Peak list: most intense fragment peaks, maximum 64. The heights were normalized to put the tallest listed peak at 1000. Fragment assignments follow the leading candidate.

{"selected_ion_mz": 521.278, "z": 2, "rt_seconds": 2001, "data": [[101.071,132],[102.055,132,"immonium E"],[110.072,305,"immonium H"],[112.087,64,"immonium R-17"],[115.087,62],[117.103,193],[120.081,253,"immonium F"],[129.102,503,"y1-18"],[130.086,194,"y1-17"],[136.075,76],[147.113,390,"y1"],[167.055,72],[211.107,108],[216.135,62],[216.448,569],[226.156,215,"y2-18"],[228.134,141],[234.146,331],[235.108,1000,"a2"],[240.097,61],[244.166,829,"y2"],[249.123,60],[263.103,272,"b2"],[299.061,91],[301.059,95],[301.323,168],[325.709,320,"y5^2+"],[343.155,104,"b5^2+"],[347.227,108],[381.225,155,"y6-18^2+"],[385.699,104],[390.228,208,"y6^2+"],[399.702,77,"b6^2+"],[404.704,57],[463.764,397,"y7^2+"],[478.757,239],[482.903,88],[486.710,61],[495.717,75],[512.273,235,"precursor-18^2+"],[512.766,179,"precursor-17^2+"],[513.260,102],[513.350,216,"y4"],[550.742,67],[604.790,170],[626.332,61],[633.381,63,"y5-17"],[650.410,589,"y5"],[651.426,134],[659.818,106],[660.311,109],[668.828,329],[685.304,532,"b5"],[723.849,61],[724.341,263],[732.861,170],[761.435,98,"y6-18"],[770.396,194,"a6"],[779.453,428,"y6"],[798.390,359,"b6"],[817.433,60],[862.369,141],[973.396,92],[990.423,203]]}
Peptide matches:
1. DFEHRIPK (prob. 99%)
Chemical formula: C47H72N14O13 | Share of listed intensity explained: 62% | Bonds covered: 7 of 7 | Order taken from the database: none

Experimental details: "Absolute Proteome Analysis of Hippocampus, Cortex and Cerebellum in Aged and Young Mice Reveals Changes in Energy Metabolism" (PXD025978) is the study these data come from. Biological source: Mus musculus. Sample details: strain: C57BL/10J; extract: SDS lysate, MED FASP LysC and trypsin digest. Cleaved with trypsin. Instrument: Q Exactive HF, HCD.